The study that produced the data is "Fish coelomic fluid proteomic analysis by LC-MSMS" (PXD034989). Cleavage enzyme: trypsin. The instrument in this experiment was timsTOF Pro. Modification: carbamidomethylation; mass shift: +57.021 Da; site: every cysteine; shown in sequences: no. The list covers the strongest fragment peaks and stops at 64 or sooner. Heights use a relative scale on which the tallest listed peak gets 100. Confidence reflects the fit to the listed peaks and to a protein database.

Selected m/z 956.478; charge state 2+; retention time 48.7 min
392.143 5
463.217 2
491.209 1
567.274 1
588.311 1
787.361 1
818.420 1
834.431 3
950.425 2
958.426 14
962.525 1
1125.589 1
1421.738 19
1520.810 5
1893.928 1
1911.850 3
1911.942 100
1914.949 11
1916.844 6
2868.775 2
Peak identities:
y5	567.274
y8	834.431
y9	962.525
y10	1125.589
y13	1421.738
y14	1520.810
y15 2+	818.420
b3	392.143
b4	491.209
b7	787.361
b8	950.425
a4	463.217
prec	1911.942
int. PQAYK	588.311
Proposed peptides:
#1 FEDVPQAYKPGIAYEGK [fairly high, 90%]
Calculated mass: 1910.9414 Da; Bond coverage: 7 of 16; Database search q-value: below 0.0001; Neutral mass: 1910.941 Da; Stretches of unproven order: F1-E2, P5-A7, P10-I12, A13-K17